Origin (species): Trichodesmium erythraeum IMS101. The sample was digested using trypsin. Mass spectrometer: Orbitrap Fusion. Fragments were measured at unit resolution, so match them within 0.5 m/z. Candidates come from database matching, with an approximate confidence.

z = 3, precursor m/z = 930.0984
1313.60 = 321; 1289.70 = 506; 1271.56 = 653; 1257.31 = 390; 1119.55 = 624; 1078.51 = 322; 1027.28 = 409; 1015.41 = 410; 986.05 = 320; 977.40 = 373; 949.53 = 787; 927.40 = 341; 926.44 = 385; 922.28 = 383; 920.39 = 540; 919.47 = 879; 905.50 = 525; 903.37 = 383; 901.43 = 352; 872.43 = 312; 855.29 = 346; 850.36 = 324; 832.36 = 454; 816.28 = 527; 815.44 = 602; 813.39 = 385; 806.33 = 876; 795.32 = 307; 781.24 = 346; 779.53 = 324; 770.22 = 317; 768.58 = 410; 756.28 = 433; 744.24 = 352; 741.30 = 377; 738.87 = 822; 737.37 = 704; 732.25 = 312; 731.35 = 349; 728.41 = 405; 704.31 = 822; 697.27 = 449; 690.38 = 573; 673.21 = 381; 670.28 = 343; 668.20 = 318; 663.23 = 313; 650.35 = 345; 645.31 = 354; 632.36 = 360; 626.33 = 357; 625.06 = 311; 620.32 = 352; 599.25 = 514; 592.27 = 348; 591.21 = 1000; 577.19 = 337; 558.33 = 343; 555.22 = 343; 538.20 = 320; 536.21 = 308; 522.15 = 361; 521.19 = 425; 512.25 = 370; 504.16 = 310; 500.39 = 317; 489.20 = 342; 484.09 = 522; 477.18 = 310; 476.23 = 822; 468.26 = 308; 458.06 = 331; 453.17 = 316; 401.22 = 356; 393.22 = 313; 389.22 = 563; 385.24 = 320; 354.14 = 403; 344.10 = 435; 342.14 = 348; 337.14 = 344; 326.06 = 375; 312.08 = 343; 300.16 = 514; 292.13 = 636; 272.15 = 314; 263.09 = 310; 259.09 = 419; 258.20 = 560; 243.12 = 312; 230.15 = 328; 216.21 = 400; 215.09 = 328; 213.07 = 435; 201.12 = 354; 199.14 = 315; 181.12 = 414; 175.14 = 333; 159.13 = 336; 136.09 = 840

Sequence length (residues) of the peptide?
Length: 24 residues.

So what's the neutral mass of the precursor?
Using (m/z − 1.00728) × 3, the mass is 2787.273 Da.

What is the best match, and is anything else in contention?
YQSQLEETM[Oxidation]ATLEESLSQLDSNQK
How sure: 99%

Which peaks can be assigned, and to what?
- 136.09: Imm-Y
- 292.13: b2
- 389.22: y3
- 476.23: y4
- 477.18: y4 isotope
- 591.21: y5
- 592.27: y5 isotope
- 620.32: b5
- 704.31: y6
- 832.36: y7
- 905.50: y16++
- 919.47: y8
- 920.39: y8 isotope
- 1119.55: y10
- 1313.60: y23++

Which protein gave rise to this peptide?
Chromosome segregation ATPase-like protein (Tery_1496, Q115P1), residues 269 to 292.

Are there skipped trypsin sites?
Zero missed sites.